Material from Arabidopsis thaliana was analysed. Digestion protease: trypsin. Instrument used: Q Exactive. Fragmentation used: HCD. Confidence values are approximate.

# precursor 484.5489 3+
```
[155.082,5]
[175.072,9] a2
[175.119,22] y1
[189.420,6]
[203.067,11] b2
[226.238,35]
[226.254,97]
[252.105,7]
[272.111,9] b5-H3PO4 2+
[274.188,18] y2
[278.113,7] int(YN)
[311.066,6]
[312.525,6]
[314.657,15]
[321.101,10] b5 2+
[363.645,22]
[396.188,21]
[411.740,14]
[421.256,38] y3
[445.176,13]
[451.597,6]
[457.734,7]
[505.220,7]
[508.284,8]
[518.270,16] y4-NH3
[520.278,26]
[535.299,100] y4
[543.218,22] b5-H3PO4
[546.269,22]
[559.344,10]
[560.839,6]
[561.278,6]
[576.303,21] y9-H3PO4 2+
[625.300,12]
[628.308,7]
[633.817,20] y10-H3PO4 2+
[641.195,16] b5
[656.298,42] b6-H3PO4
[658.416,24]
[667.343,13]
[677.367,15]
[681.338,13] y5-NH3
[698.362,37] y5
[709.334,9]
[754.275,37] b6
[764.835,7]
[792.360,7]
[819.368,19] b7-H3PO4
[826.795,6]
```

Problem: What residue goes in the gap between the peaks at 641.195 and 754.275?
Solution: The residue mass of leucine or isoleucine (L/I) is 113.084, which matches the gap of 113.080.

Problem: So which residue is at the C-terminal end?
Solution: That is arginine (R).

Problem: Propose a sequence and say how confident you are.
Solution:
1. SDS[+79.9663]RDLYNFVR	confident, 99%

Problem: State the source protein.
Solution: Protein PAT1 homolog 1 (PAT1H1, F4J077), residues 4 to 14; it is shared, with other genes numbering 1.

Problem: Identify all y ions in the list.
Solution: y1, y2, y3, y4 and y5.

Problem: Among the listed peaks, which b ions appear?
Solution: b2, b5 and b6.

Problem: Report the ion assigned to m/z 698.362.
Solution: It is y5 at m/z 698.362: the last 5 residues (YNFVR), charge 1+.